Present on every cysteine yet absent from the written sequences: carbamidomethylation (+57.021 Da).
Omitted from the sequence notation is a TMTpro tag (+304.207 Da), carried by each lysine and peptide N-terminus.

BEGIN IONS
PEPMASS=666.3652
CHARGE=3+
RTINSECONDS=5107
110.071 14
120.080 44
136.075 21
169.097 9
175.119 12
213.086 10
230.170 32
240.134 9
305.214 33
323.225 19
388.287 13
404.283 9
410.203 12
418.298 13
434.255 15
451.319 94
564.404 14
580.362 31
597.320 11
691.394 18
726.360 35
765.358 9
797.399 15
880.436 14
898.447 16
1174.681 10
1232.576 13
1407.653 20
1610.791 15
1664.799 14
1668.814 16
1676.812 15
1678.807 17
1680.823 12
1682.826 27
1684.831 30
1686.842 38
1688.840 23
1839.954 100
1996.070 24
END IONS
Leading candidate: no reliable match

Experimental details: Organism: Mus musculus. The sample: material: chondrocytes; extract: total protein (unenriched); fraction: 05. Protein cleavage by trypsin. The mass spectrometer used for acquisition was Orbitrap Fusion Lumos.